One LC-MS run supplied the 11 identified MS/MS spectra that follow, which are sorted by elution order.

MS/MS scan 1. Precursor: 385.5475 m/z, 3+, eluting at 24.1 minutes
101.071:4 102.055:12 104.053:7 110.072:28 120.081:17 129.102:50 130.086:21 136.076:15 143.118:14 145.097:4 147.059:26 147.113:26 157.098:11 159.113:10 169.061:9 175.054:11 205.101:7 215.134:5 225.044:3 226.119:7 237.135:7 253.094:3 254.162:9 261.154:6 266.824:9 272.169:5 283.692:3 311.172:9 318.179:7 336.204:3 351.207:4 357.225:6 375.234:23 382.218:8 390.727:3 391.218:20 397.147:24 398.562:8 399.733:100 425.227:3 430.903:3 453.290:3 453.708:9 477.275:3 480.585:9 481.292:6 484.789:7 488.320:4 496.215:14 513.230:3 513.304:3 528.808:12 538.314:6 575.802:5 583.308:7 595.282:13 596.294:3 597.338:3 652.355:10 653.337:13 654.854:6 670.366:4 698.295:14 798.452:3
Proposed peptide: EGGLPRQVGNK
Conf.: very strong, 99%
Runners-up: none
Molecular formula: C48H83N17O16; From protein: Plasma membrane calcium-transporting ATPase 4 (Atp2b4, Q6Q477)
Fragment assignments:
101.071,Q immonium
102.055,a_1
129.102,y_1-H2O
130.086,y_1-NH3
147.113,y_1
169.061,b_2-H2O
261.154,y_2
318.179,y_3
351.207,y_6 2+
382.218,internal-PRQ
391.218,y_7-NH3 2+
399.733,y_7 2+
481.292,internal-PRQV
484.789,y_9 2+
513.304,y_10 2+
538.314,internal-PRQVG
652.355,internal-PRQVGN
798.452,y_7

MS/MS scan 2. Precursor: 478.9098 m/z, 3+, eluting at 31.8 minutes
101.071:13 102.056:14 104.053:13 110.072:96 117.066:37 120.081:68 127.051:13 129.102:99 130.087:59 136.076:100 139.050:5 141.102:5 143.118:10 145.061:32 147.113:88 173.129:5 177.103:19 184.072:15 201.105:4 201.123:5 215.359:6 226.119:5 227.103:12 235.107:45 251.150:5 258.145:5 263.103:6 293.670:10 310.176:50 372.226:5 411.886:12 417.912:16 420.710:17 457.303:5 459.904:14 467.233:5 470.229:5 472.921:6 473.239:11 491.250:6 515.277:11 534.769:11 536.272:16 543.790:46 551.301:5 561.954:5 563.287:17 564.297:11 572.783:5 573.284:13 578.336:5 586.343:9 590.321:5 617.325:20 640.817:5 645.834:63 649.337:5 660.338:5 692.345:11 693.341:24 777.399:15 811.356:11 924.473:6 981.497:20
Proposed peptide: GSGFGHRLSPEYK
Conf.: very strong, 99%
Runners-up: none
Molecular formula: C64H95N19O19; From protein: Gap junction beta-1 protein (Gjb1, P28230)
Fragment assignments:
102.056,E immonium
110.072,H immonium
117.066,a_2
120.081,F immonium
127.051,b_2-H2O
129.102,y_1-H2O
130.087,y_1-NH3
136.076,Y immonium
145.061,b_2
147.113,y_1
173.129,internal-LS-CO
184.072,b_3-H2O
201.123,internal-LS
227.103,internal-PE
310.176,y_2
411.886,y_10 3+
459.904,y_12 3+
473.239,p-NH3 3+
515.277,y_8 2+
536.272,y_4
543.790,y_9 2+
617.325,y_10 2+
645.834,y_11 2+

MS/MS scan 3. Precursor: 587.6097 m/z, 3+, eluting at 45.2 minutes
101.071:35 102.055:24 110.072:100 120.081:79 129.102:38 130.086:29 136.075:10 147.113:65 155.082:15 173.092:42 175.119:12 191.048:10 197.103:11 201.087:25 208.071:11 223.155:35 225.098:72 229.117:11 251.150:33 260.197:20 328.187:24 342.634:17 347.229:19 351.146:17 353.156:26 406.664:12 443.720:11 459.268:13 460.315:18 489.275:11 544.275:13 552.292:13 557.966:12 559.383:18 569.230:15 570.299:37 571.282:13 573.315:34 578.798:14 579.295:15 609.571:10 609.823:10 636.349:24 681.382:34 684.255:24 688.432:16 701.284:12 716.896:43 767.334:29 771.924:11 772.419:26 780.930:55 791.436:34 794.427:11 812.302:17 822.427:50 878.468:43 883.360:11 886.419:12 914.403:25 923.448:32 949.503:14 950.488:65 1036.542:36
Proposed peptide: STHNEDQASCEVLTVK
Conf.: very strong, 98%
Runners-up: none
Molecular formula: C71H117N21O29S; From protein: Protein phosphatase 1H (Ppm1h, Q3UYC0)
Fragment assignments:
101.071,Q immonium
102.055,E immonium
110.072,H immonium
129.102,y_1-H2O
130.086,y_1-NH3
147.113,y_1
342.634,b_6 2+
347.229,y_3
353.156,internal-THN
406.664,b_7 2+
460.315,y_4
559.383,y_5
569.230,b_5
684.255,b_6
688.432,y_6
791.436,y_7
878.468,y_8
883.360,b_8
949.503,y_9

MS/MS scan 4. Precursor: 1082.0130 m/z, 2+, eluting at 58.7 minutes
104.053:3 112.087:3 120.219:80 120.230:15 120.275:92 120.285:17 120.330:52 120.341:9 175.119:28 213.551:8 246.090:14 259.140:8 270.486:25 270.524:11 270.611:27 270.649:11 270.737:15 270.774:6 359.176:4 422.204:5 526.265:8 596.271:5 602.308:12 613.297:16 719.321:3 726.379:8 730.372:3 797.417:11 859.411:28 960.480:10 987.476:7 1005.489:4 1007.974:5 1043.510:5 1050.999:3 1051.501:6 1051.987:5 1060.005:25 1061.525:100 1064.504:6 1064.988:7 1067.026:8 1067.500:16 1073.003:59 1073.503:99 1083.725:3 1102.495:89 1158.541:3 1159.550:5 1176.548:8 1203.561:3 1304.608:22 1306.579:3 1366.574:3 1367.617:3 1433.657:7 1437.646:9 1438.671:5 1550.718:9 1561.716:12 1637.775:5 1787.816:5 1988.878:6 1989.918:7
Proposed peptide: MNISRQEQDTYALSSYTR
Conf.: very strong, 99%
Runners-up: none
Molecular formula: C90H143N27O33S; From protein: Acetyl-CoA acetyltransferase, mitochondrial (Acat1, Q8QZT1)
Fragment assignments:
104.053,M immonium
112.087,R-NH3 immonium
175.119,y_1
246.090,b_2
259.140,y_2-NH3
359.176,b_3
422.204,y_3-NH3
526.265,y_4
596.271,y_5-NH3
602.308,b_5
613.297,y_5
719.321,b_12 2+
726.379,y_6
730.372,b_6
797.417,y_7
859.411,b_7
960.480,y_8
987.476,b_8
1007.974,y_17-NH3 2+
1043.510,y_9-H2O
1061.525,y_9
1073.003,p-H2O 2+
1073.503,p-NH3 2+
1102.495,b_9
1158.541,y_10-H2O
1176.548,y_10
1203.561,b_10
1304.608,y_11
1433.657,y_12
1437.646,b_12
1550.718,b_13
1561.716,y_13
1637.775,b_14
1787.816,y_15-NH3
1988.878,b_17

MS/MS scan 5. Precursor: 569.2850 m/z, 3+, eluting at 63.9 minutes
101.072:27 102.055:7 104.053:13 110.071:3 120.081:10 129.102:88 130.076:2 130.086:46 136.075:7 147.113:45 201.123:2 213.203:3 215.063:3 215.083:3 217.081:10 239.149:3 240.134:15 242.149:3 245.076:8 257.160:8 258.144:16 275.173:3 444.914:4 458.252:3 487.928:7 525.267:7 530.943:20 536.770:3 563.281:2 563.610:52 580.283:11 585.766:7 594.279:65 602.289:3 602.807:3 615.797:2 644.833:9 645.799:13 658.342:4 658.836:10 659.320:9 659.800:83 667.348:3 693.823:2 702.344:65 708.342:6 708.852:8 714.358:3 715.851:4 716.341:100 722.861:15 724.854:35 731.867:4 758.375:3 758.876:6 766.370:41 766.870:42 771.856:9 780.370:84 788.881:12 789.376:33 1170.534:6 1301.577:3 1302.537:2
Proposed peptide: DEELRRMQEMLQK
Conf.: strong, 90%
Runners-up: none
Molecular formula: C69H120N22O24S2; From protein: Septin-5 (Septin5, Q9Z2Q6)
Fragment assignments:
101.072,Q immonium
102.055,E immonium
104.053,M immonium
129.102,y_1-H2O
130.086,y_1-NH3
147.113,y_1
217.081,a_2
242.149,internal-LQ
245.076,b_2
257.160,y_2-H2O
258.144,y_2-NH3
275.173,y_2
444.914,y_10 3+
487.928,y_11 3+
530.943,y_12 3+
563.281,p-H2O 3+
563.610,p-NH3 3+
585.766,b_9-NH3 2+
594.279,b_9 2+
659.800,b_10 2+
716.341,b_11 2+
771.856,b_12-NH3 2+
780.370,b_12 2+
1170.534,b_9-NH3

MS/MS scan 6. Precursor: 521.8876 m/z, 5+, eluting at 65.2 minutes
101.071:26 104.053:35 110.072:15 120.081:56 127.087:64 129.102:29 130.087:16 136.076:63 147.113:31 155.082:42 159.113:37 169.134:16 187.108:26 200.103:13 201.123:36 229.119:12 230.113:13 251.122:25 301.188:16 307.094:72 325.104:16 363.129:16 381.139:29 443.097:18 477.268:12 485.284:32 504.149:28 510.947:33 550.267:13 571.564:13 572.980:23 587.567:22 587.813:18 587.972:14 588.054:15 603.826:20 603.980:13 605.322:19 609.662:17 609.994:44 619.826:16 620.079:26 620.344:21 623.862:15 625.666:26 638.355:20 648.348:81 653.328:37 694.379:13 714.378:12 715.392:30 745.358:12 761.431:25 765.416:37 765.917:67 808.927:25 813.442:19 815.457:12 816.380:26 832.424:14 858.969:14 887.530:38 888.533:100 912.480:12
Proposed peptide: NRTLYLQSVTSIEERTRPNLSK
Conf.: strong, 90%
Runners-up: none
Molecular formula: C111H189N35O37; From protein: NEDD8-activating enzyme E1 catalytic subunit (Uba3, Q8C878)
Fragment assignments:
101.071,Q immonium
129.102,y_1-H2O
130.087,y_1-NH3
136.076,Y immonium
147.113,y_1
477.268,y_12 3+
485.284,b_4
510.947,y_13 3+
572.980,y_15 3+
648.348,b_5
715.392,y_12 2+
761.431,b_6
765.917,y_13 2+
808.927,b_14-H2O 2+
858.969,y_15 2+

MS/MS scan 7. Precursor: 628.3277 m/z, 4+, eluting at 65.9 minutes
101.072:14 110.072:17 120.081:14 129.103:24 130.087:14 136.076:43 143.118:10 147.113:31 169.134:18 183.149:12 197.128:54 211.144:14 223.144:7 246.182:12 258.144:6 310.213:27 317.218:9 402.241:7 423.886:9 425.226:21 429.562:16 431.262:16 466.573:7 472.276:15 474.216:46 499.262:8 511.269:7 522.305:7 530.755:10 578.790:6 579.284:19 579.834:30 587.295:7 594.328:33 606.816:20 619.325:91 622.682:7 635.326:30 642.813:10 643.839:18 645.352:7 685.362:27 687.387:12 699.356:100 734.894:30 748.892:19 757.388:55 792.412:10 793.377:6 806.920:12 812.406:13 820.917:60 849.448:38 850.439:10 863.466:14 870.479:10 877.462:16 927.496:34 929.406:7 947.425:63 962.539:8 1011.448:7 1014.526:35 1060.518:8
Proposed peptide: IGGRDQGRPFQGQVSGLYYNGLK
Conf.: very strong, 99%
Runners-up: none
Molecular formula: C111H172N34O33
Fragment assignments:
101.072,Q immonium
120.081,F immonium
129.103,y_1-H2O
130.087,y_1-NH3
136.076,Y immonium
143.118,a_2
147.113,y_1
258.144,internal-SGL
317.218,y_3
423.886,b_12 3+
431.262,y_4
466.573,b_13 3+
499.262,b_5
594.328,y_5
606.816,b_11 2+
635.326,b_12 2+
699.356,b_13 2+
748.892,b_14 2+
757.388,y_6
792.412,b_15 2+
812.406,b_16-NH3 2+
820.917,b_16 2+
870.479,y_7
877.462,b_17 2+
927.496,y_8
1014.526,y_9

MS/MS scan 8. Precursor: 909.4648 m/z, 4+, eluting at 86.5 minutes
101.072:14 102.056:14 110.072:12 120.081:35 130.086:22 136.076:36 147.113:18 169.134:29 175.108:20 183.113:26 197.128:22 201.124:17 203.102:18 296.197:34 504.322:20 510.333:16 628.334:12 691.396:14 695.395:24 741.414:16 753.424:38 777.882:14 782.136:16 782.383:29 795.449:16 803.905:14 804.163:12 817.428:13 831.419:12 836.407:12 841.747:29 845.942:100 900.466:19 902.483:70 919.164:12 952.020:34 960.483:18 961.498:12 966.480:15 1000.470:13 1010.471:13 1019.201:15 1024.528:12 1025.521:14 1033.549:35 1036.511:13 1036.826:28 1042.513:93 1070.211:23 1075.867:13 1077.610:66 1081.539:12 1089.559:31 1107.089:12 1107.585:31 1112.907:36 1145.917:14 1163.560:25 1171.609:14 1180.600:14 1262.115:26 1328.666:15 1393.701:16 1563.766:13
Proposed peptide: VTLPVPDQEGQEEFYVLGEDARAQPQNLARHK
Conf.: strong, 90%
Runners-up: none
Molecular formula: C159H248N46O52; From protein: UBX domain-containing protein 6 (Ubxn6, Q99PL6)
Fragment assignments:
101.072,Q immonium
102.056,E immonium
110.072,H immonium
120.081,F immonium
130.086,y_1-NH3
136.076,Y immonium
147.113,y_1
169.134,internal-PV-CO
183.113,b_2-H2O
197.128,internal-PV
201.124,b_2
296.197,b_3-H2O
510.333,b_5
695.395,y_12 2+
817.428,y_14 2+
845.942,y_15 2+
902.483,y_16 2+
952.020,y_17 2+
961.498,b_9-H2O
1024.528,y_18-H2O 2+
1033.549,y_18 2+
1042.513,y_27 3+
1107.089,y_19 2+
1163.560,b_31 3+
1171.609,y_20 2+
1328.666,y_23 2+

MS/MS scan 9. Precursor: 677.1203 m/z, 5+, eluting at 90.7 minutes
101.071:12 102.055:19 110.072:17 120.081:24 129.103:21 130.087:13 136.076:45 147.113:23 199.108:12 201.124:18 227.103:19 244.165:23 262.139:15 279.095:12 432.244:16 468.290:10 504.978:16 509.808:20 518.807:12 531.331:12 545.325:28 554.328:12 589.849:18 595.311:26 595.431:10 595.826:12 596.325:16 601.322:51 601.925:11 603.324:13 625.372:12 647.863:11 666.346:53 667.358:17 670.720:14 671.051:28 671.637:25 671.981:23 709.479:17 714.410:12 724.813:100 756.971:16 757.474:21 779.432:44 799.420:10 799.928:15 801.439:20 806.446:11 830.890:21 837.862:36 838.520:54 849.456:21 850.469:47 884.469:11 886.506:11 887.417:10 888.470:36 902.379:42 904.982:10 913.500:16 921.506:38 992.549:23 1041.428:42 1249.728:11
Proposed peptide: DAHRYGMRGMSADPEEYDLADLSSLPEIDK
Conf.: strong, 90%
Runners-up: none
Molecular formula: C143H221N39O52S2; From protein: NADPH--cytochrome P450 reductase (Por, P37040)
Fragment assignments:
102.055,E immonium
110.072,H immonium
129.103,y_1-H2O
130.087,y_1-NH3
136.076,Y immonium
147.113,y_1
262.139,y_2
601.322,y_5
601.925,b_16 3+
714.410,y_6
724.813,b_13 2+
801.439,y_7
837.862,b_15 2+
888.470,y_8
902.379,b_16 2+
1041.428,b_18 2+

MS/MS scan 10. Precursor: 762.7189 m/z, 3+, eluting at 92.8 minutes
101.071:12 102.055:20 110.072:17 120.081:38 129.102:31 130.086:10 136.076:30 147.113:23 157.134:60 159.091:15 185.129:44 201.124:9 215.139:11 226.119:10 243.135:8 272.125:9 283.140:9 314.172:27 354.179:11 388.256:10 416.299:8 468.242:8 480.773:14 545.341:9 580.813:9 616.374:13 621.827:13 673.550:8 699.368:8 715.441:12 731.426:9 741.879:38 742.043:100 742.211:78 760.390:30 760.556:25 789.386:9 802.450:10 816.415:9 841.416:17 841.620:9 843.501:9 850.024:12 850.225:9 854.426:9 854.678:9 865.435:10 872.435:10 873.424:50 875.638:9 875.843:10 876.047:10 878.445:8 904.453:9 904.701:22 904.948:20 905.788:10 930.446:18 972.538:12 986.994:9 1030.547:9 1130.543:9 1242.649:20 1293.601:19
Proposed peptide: AIELNPANAVYFCNRAAAYSK
Conf.: strong, 90%
Runners-up: none
Molecular formula: C102H156N28O30S; From protein: Small glutamine-rich tetratricopeptide repeat-containing protein alpha (Sgta, Q8BJU0)
Fragment assignments:
102.055,E immonium
120.081,F immonium
129.102,y_1-H2O
130.086,y_1-NH3
136.076,Y immonium
147.113,y_1
157.134,a_2
185.129,b_2
283.140,internal-NPA
314.172,b_3
354.179,internal-PANA
468.242,y_4
789.386,y_14 2+
865.435,b_16-H2O 2+
873.424,y_16 2+
930.446,y_17 2+
986.994,y_18 2+
1130.543,y_10
1293.601,y_11

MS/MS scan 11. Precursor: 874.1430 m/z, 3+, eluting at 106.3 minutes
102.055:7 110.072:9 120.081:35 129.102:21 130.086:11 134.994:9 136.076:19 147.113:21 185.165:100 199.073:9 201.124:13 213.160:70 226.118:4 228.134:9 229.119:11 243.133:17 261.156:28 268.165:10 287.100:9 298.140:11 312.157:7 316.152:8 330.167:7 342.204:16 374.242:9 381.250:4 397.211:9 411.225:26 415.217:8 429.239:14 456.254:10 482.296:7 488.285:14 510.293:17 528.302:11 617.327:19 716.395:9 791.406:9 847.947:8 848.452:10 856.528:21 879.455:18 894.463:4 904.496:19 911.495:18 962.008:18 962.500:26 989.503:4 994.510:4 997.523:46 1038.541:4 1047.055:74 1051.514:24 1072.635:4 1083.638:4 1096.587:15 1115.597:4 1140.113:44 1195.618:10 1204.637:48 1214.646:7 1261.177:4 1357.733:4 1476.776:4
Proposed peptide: VLESVVADLLNRFLGDYVENLNK
Conf.: very strong, 99%
Runners-up: none
Molecular formula: C118H190N30O37; From protein: Intermembrane lipid transfer protein VPS13C (Vps13c, Q8BX70)
Fragment assignments:
102.055,E immonium
120.081,F immonium
129.102,y_1-H2O
130.086,y_1-NH3
136.076,Y immonium
147.113,y_1
185.165,a_2
201.124,internal-DL-CO
213.160,b_2
228.134,internal-LN
229.119,internal-DL
243.133,internal-LE
261.156,y_2
298.140,internal-ESV-H2O
312.157,internal-LES-H2O
316.152,internal-ESV
330.167,internal-LES
342.204,b_3
374.242,y_3
411.225,b_4-H2O
415.217,internal-ESVV
429.239,b_4
488.285,y_4
510.293,b_5-H2O
528.302,b_5
617.327,y_5
716.395,y_6
791.406,y_13 2+
847.947,y_14 2+
848.452,y_14 2+ isotope
879.455,y_7
904.496,y_15 2+
962.008,y_16 2+
997.523,y_17 2+
1038.541,y_18-NH3 2+
1047.055,y_18 2+
1051.514,y_9
1096.587,y_19 2+
1140.113,y_20 2+
1195.618,y_21-H2O 2+
1204.637,y_21 2+
1261.177,y_22 2+

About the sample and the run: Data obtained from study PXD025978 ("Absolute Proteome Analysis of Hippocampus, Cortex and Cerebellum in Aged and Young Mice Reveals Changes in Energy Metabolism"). The specimen is from Mus musculus. Sample conditions: strain: C57BL/10J; extract: SDS lysate, MED FASP LysC and trypsin digest. Proteolysis: trypsin. Instrument: Q Exactive HF; fragmentation: HCD.